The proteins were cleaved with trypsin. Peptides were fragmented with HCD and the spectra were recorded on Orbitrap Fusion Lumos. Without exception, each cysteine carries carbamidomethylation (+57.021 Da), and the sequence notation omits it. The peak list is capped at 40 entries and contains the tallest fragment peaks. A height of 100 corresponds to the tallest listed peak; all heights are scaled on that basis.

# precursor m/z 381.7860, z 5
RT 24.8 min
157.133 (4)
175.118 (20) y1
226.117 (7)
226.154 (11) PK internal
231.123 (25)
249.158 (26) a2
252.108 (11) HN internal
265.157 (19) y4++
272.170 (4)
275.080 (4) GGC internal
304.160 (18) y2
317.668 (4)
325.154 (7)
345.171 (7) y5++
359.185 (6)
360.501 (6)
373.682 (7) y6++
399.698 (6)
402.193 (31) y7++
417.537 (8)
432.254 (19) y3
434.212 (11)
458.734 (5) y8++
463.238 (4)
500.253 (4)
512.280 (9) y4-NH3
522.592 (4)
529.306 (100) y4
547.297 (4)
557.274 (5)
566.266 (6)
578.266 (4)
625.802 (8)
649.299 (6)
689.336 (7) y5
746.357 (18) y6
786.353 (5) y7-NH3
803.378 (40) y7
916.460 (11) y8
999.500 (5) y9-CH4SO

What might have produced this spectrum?
YIADKHNM[Oxidation]LGGCPKER
Conf.: confident
Alternatives: none found

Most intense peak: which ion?
m/z 529.306: y4, the last 4 residues (PKER), charge 1+.

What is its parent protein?
Glutathione S-transferase class-mu 26 kDa isozyme (P08515, Schistosoma japonicum), residues 74 to 89.